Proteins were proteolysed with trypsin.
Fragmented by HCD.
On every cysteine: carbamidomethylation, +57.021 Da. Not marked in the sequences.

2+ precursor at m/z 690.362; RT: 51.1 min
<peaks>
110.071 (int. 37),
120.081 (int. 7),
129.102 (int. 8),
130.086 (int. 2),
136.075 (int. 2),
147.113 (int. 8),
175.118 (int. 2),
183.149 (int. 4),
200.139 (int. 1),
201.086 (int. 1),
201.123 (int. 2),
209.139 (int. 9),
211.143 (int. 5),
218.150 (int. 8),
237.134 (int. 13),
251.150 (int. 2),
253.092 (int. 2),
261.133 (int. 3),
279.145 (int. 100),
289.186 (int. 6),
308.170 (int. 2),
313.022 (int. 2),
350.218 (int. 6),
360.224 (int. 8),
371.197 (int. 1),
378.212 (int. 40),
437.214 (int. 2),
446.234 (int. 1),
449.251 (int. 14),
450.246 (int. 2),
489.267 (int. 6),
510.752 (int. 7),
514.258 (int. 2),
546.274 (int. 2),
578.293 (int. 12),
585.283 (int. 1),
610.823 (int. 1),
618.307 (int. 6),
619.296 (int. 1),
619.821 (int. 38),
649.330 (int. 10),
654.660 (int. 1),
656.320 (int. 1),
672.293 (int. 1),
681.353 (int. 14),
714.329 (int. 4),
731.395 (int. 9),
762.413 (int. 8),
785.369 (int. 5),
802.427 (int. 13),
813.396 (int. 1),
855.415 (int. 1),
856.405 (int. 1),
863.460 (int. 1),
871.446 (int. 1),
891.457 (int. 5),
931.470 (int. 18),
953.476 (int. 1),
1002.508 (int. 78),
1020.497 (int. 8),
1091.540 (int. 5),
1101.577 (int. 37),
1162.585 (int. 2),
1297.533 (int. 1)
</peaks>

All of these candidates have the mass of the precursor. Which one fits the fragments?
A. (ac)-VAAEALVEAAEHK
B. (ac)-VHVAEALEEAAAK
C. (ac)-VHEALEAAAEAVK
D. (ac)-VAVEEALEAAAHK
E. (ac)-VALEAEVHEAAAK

(ac)-VHVAEALEEAAAK, choice B.

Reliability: 99%
Assignments:
110.071,imm. H
129.102,y1-H2O
130.086,y1-NH3
147.113,y1
200.139,y2-H2O
201.086,internal AE
201.123,y2-NH3
209.139,internal HV-CO
218.150,y2
237.134,internal HV
251.150,a2
261.133,b2-H2O
279.145,b2
289.186,y3
308.170,internal HVA
350.218,a3
360.224,y4
378.212,b3
437.214,internal HVAE
446.234,b8^2
449.251,b4
489.267,y5
510.752,b9^2
546.274,b10^2
578.293,b5
610.823,y12-H2O^2
618.307,y6
619.821,y12^2
649.330,b6
681.353,p-H2O^2
731.395,y7
762.413,b7
802.427,y8
863.460,a8
891.457,b8
931.470,y9
1002.508,y10
1020.497,b9
1091.540,b10
1101.577,y11